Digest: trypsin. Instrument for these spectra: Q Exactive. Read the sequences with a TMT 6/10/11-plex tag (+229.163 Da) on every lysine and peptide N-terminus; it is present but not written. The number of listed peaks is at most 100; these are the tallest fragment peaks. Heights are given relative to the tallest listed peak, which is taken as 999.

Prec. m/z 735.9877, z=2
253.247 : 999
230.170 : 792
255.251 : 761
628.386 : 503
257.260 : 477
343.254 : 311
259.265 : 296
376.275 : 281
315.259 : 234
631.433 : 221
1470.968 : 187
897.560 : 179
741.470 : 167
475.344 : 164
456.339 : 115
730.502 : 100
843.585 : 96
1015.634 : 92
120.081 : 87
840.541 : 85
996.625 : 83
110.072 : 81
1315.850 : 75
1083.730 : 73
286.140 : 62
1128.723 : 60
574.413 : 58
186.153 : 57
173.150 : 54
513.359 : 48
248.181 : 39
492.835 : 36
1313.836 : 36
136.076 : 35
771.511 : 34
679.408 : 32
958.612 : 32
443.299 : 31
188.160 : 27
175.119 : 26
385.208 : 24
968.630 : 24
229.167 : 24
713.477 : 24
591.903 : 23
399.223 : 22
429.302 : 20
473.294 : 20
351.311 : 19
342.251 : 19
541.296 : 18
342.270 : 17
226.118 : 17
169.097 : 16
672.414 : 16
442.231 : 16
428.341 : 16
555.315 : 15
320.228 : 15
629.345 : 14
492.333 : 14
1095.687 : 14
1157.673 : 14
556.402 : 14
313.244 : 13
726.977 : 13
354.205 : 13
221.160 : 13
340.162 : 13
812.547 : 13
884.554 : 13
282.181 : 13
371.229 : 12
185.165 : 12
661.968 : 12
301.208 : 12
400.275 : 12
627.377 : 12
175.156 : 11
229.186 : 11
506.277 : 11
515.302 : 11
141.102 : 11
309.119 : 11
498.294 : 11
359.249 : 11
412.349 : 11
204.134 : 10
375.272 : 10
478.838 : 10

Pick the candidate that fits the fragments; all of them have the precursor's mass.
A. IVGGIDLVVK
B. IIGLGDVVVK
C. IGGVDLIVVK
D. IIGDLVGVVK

Selected: D, IIGDLVGVVK. Matched ions (b and y): 8 for A, 12 for B, 9 for C and 18 for D.

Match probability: 0.99
Fragment ions: whole tag 230.170, int. IGD 286.140, a1 315.259, b1 343.254, y1-NH3 359.249, y1 376.275, int. GDLV 385.208, int. IGDL 399.223, a2 428.341, b2 456.339, y2 475.344, b3 513.359, y3-H2O 556.402, y3 574.413, b4 628.386, y4 631.433, y5-NH3 713.477, p-H2O²⁺ 726.977, y5 730.502, b5 741.470, a6 812.547, b6 840.541, y6 843.585, b7 897.560, y7 958.612, a8 968.630, b8 996.625, y8 1015.634, b9 1095.687, y9 1128.723, p 1470.968